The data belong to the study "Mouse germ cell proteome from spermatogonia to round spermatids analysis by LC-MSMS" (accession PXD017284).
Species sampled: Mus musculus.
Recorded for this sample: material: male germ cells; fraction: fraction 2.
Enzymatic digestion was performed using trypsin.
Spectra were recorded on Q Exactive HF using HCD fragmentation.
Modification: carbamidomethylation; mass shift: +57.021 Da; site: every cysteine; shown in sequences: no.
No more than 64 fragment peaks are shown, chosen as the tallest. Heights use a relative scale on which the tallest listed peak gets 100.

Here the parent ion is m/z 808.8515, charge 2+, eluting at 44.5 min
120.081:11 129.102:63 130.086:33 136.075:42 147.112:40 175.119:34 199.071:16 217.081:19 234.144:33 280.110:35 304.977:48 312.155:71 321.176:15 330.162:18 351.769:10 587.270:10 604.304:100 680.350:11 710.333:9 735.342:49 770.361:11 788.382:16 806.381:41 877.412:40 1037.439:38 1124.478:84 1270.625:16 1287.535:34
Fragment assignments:
mz,ion
175.119,y1
604.304,y6
735.342,y7
806.381,y8
877.412,y9
1037.439,y10
1124.478,y11
1287.535,y12
217.081,b2
330.162,b3
587.270,y6-NH3
788.382,y8-H2O
199.071,b2-H2O
312.155,b3-H2O
136.075,Imm-Y
Best hit: DTLYSCAAMPSSASR (99%)
PTMs: only the fixed ones; Monoisotopic mass: 1615.6970 Da; Matched intensity: 65%; Bonds covered: 9 of 14; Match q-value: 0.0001; Taxon: Mus musculus; Measured neutral mass: 1615.688 Da; Order not shown by the fragments: D1-T2, P10-S14